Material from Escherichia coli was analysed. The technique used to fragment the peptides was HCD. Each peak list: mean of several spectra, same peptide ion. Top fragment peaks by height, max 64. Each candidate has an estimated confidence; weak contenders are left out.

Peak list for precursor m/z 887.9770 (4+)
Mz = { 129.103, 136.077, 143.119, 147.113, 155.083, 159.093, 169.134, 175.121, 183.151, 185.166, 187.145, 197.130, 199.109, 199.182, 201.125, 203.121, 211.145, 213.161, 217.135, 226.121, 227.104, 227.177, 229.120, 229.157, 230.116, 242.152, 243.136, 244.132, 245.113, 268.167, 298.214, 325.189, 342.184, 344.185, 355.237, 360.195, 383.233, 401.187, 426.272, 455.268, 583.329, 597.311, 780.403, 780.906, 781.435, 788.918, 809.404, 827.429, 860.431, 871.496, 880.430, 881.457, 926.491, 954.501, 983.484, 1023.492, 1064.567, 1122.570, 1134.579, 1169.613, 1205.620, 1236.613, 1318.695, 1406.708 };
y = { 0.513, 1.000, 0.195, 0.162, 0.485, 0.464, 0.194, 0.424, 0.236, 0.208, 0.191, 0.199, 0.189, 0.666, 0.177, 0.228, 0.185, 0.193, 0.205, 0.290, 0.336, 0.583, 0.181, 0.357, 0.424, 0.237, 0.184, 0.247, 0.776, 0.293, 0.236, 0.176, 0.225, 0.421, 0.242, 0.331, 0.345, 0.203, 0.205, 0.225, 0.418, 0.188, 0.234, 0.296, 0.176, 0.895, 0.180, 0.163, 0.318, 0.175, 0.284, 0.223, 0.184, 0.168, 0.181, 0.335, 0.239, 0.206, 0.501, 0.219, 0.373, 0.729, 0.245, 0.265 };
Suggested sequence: ILQPGM(+15.99)VLTIEPGIYFIESLLAPWREGQFSK - 90%
Molecular formula: C167H258N38O45S; Theoretical neutral mass: 3547.8789 Da; Bonds covered: 8 of 30; Stretches of unproven order: P4-E11, P12-Y15, F16-L20, P23-S30
Explained peaks: 129.103 y_1-H2O | 136.077 imm Y | 147.113 y_1 | 159.093 imm W | 199.182 a_2 | 227.177 b_2 | 268.167 PGI internal | 298.214 LLA internal | 344.185 TIE internal | 355.237 b_3 | 360.195 M(+15.99)VL internal | 401.187 PGM(+15.99)V internal | 954.501 y_16(2+) | 1134.579 y_9 | 1169.613 y_20(2+) | 1205.620 y_10 | 1318.695 y_11